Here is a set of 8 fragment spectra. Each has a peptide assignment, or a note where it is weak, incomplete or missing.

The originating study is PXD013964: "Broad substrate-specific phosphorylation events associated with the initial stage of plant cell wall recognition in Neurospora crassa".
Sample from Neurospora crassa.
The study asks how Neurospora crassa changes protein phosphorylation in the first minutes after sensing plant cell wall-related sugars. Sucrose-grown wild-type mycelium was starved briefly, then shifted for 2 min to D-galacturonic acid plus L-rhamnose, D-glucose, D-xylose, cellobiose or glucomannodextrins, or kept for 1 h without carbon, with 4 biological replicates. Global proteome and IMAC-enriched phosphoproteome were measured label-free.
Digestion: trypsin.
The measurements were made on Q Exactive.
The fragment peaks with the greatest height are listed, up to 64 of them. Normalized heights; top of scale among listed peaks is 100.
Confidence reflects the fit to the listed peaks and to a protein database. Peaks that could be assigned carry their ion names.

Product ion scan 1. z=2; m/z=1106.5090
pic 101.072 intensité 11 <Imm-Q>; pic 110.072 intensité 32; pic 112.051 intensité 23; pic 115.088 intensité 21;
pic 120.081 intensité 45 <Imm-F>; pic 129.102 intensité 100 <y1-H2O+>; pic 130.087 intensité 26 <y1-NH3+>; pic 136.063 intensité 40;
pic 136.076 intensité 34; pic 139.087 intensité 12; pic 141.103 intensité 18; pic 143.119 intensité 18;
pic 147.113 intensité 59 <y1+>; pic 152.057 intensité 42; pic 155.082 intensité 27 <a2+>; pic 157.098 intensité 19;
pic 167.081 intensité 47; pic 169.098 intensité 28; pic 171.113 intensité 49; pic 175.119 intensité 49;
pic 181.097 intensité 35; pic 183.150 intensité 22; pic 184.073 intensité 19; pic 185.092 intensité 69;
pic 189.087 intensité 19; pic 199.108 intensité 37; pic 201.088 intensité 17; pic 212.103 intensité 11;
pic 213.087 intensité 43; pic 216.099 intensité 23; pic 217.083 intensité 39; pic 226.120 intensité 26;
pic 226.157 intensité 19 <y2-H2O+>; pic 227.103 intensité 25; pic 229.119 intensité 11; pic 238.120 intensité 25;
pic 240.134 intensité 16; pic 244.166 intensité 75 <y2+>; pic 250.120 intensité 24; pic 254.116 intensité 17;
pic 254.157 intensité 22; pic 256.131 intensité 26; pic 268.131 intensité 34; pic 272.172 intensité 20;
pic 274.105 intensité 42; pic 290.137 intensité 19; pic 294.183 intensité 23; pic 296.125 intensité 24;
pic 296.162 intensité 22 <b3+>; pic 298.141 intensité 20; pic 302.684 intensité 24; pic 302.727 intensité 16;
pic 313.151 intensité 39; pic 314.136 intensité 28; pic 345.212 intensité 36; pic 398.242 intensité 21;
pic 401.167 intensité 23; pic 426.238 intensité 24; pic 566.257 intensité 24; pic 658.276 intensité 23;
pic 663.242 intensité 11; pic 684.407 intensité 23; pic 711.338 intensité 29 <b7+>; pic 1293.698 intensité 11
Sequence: (pyro)-QALESQALGFTGGNSPM(ox)LS(ph)PK, very low, 25%; else (pyro)-QALESQALGFTGGNS(ph)PM(ox)LSPK, very low, 20%; else DTPNRS(ph)STPQMGGISGTSIPK isolated at M+1, very low, 10%

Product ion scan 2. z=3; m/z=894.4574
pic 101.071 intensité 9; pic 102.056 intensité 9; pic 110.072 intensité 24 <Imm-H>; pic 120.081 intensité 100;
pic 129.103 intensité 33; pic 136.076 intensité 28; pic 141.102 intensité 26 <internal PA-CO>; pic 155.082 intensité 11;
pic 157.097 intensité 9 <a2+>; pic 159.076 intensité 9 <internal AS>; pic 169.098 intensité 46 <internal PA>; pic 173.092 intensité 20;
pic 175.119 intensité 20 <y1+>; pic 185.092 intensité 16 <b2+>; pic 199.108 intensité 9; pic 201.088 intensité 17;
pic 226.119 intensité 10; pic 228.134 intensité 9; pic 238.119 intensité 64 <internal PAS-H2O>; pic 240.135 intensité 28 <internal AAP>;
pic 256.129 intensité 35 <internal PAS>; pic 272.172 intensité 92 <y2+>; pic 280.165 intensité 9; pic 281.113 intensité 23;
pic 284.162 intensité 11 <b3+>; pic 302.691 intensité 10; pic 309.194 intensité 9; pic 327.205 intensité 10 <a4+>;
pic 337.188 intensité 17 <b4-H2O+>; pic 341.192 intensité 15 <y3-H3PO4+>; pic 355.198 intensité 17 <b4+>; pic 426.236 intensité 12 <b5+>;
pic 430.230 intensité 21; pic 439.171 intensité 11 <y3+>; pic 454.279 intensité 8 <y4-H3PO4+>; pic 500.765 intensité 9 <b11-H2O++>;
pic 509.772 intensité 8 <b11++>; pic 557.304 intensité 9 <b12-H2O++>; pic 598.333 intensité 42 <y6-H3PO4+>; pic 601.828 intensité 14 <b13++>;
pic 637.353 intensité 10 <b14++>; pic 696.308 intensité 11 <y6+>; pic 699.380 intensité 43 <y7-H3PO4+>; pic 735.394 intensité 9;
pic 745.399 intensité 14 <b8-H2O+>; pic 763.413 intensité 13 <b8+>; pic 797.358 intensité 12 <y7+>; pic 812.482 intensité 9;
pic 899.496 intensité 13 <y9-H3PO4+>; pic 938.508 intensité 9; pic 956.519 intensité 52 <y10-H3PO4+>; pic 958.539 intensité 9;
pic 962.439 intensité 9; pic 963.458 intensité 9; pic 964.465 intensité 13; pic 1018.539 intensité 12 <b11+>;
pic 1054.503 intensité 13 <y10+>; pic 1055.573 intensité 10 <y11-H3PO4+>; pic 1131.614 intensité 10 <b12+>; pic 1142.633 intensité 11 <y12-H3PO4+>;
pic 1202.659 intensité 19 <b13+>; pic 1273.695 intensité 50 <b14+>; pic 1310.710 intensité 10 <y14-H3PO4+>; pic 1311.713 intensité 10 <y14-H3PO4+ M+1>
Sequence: SPVAALSHPASIAAPASVGSLTGSIS(ph)PR, very high, 99%
Mass error: -3.0 ppm
Stretches of unproven order: S1-P2, L6-H8, P9-S11, P15-V18, G19-L21, G23-I25

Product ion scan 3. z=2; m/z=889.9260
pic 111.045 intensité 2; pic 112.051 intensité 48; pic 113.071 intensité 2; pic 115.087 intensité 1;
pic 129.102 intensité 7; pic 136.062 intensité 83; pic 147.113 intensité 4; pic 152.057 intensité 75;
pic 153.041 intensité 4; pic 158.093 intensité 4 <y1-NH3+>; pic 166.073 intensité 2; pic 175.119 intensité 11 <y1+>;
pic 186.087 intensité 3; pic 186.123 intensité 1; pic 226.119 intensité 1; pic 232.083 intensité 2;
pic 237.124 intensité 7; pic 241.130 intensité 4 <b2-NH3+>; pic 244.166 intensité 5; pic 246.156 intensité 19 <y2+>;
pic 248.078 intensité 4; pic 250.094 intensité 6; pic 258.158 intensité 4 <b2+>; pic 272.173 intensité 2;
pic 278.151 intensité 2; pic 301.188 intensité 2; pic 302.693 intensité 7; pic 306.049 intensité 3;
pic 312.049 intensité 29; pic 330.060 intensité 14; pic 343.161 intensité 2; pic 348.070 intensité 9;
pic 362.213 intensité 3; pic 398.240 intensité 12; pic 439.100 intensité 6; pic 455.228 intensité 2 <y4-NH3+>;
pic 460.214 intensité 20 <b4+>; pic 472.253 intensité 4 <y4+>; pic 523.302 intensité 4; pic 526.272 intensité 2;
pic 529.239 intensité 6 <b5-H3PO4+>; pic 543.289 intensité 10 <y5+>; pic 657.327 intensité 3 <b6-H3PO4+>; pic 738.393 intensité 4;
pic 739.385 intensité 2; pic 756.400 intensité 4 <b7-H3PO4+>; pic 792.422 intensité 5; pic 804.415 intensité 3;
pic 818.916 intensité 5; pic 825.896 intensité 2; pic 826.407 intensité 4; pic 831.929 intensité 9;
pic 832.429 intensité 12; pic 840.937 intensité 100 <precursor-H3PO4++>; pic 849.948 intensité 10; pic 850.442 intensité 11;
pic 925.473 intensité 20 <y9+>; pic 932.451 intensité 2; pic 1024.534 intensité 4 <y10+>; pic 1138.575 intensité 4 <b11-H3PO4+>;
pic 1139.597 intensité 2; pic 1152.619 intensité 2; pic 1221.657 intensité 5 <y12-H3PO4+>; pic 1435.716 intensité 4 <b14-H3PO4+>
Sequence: TRSDS(ph)KVPVGEAPEAR, very high, 99%
Mass error: +0.8 ppm
Stretches of unproven order: T1-R2, S3-D4, S5-K6, P8-E11, P13-E14

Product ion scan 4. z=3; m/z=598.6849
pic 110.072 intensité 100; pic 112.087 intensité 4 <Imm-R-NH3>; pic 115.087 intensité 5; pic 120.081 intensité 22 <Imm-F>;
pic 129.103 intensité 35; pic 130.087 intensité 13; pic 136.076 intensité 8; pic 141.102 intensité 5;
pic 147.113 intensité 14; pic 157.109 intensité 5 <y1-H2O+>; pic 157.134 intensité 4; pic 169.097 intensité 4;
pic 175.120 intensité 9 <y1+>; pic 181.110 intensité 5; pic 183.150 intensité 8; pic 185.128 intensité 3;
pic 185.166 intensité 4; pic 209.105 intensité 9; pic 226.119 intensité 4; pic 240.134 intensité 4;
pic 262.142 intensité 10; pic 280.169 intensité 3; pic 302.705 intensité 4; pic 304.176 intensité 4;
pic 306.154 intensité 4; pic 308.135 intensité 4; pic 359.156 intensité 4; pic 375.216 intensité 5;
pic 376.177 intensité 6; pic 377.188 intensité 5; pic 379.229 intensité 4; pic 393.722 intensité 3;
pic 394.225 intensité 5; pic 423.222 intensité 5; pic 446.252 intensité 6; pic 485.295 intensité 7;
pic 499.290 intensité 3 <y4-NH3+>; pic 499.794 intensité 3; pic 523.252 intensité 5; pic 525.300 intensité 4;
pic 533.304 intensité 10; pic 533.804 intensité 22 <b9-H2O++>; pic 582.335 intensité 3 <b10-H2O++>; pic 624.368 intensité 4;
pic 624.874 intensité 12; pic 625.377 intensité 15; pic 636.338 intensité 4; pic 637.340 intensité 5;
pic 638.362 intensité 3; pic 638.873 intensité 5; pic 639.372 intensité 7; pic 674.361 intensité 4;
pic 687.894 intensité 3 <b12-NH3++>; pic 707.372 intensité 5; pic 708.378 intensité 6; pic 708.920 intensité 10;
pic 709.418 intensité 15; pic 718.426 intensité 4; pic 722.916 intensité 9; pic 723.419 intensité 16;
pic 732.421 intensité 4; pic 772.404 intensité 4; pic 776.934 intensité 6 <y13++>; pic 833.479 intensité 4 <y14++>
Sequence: KLNVQTFPRPPLVER, low, 60%

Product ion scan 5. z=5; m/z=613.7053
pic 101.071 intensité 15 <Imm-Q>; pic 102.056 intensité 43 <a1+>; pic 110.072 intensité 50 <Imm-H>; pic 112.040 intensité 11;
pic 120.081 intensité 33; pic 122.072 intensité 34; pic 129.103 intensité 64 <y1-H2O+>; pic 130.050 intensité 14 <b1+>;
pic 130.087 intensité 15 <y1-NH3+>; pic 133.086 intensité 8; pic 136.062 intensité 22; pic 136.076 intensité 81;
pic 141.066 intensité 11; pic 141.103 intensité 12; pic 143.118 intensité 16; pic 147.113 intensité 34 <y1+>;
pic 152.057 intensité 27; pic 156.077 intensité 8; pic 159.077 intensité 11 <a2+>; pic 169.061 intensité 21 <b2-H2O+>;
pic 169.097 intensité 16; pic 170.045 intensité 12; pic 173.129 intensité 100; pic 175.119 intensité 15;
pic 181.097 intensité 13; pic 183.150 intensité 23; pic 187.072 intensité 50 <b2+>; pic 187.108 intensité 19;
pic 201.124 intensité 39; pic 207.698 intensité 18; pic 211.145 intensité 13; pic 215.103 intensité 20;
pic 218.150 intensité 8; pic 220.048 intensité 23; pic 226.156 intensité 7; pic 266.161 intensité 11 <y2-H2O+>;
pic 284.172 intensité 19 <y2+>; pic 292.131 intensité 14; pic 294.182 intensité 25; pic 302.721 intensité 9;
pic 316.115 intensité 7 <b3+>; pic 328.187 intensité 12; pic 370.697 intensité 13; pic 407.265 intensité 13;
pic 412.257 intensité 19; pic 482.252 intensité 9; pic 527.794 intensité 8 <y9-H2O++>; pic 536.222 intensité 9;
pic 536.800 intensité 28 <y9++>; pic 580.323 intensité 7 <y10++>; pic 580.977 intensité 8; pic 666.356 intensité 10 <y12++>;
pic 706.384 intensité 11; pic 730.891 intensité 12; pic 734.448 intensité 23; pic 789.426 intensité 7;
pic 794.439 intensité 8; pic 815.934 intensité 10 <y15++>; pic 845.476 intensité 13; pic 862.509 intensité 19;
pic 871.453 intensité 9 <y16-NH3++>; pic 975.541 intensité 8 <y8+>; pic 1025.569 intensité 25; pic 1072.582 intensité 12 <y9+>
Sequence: (ac)-SGEPLTKVDS(ph)AVQGLEATSPPKESHIHK, low, 60%; else (ac)-SGEPLT(ph)KVDSAVQGLEATSPPKESHIHK, very low, 30%
Too few site-determining ions to place the modification firmly.

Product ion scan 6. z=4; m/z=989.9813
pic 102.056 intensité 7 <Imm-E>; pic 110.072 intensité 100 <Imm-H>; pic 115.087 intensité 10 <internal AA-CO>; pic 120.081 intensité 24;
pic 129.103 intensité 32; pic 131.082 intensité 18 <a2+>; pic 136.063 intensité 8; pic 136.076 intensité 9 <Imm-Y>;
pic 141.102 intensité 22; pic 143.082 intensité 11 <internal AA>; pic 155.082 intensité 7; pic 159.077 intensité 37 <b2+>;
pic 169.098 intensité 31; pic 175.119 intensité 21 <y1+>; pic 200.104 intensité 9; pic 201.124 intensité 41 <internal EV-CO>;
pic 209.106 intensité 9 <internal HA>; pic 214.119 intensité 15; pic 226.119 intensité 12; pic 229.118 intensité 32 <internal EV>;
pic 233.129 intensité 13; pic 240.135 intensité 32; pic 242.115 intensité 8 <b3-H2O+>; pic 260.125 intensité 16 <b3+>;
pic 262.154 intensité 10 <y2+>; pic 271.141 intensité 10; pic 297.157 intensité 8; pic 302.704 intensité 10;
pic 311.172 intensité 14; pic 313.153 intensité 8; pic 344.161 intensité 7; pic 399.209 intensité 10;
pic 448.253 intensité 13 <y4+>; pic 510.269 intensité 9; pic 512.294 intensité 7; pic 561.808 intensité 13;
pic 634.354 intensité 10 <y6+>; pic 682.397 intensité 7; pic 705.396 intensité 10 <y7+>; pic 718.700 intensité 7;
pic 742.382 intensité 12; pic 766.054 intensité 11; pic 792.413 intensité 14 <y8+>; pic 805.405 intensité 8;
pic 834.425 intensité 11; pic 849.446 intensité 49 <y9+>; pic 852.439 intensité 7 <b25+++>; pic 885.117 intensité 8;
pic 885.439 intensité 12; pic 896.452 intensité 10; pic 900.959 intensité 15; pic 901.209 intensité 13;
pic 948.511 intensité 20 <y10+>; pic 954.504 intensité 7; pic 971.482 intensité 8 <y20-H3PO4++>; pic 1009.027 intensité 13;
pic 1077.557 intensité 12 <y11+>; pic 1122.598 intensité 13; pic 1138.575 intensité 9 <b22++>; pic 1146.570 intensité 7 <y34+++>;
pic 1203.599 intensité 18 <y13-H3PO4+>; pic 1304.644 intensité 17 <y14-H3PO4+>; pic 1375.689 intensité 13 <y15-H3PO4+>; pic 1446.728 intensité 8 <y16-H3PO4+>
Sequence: SATPYGQNHAGSAIPRPVLETQHAATGS(ph)EVGSASVSVSR, high, 85%
Mass error: +3.7 ppm
Stretches of unproven order: S1-A2, P4-Y5, G6-Q22, H23-A25, T26-S28, S34-V35, S36-V37

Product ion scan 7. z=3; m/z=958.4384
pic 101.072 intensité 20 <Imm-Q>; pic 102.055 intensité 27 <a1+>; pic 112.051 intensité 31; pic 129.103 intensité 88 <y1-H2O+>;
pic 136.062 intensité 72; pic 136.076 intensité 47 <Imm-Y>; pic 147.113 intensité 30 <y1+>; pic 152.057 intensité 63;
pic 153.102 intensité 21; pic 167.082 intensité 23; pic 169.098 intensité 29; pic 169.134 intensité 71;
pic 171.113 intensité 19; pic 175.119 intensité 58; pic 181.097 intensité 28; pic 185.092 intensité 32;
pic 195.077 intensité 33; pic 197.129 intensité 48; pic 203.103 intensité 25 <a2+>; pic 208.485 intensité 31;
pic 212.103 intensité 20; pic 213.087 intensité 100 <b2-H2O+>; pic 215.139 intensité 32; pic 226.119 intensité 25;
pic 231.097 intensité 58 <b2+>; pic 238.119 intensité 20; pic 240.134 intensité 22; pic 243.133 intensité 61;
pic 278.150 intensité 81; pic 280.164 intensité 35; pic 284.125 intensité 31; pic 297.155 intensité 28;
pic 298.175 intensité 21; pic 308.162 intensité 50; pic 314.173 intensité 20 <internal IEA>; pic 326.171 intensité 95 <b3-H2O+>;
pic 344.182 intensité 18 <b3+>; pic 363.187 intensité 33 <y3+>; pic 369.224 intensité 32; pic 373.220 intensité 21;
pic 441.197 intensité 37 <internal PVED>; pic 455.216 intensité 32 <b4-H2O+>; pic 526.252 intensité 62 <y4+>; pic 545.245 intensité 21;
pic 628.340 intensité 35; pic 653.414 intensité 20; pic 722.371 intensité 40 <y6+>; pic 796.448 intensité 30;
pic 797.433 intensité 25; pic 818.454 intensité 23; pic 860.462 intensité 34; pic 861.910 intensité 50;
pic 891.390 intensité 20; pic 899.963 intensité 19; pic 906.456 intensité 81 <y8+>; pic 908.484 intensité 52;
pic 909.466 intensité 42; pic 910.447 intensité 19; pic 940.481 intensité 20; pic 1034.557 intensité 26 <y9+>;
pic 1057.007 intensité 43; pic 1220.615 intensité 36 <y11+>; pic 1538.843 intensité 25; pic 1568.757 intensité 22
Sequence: ETIEAT(ph)PVEDSSSQVGEKPSPVYSEK, low, 45%; else ETIEATPVEDSSS(ph)QVGEKPSPVYSEK, very low, 20%; else ETIEATPVEDSS(ph)SQVGEKPSPVYSEK, very low, 10%; else ETIEATPVEDS(ph)SSQVGEKPSPVYSEK, very low, 10%
Too few site-determining ions to place the modification firmly.

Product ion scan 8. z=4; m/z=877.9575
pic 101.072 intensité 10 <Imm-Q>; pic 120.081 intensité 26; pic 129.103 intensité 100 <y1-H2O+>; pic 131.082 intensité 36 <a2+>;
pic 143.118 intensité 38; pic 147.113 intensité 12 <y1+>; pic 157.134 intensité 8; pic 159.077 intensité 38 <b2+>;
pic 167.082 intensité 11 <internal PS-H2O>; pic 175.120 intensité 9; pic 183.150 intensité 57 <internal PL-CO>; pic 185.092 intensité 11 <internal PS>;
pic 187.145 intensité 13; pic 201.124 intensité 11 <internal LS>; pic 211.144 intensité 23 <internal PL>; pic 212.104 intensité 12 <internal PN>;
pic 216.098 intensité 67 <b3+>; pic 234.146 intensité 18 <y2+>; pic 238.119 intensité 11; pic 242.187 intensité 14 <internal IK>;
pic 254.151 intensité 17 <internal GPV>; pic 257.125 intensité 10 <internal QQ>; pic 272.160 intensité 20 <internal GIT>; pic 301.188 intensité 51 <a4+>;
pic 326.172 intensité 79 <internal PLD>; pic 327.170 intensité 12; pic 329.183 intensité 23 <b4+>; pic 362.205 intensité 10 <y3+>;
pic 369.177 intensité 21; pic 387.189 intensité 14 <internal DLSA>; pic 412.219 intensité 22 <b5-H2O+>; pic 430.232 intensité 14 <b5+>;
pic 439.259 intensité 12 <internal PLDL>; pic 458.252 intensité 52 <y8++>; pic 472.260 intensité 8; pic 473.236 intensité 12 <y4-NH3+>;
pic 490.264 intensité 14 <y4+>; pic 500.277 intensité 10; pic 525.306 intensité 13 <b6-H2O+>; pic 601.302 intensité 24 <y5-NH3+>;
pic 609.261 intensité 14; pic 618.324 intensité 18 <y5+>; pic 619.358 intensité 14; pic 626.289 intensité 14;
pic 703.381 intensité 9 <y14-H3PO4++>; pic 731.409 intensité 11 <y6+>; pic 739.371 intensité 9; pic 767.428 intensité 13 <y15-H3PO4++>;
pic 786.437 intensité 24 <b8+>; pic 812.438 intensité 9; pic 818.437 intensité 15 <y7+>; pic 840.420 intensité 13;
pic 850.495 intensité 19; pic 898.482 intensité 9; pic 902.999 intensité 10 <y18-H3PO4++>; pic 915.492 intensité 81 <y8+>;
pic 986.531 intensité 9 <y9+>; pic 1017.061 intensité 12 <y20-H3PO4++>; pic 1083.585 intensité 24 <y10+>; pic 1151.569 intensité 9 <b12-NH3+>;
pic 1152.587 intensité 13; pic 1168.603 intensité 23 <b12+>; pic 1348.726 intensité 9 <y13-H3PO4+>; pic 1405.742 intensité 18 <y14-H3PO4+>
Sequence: SAGITIKDPNGNPLDLSAIKGPVS(ph)PAPSIQQQSK, very high, 99%
Mass error: +1.0 ppm
Stretches of unproven order: S1-A2, I6-D8, P9-N12, P13-S24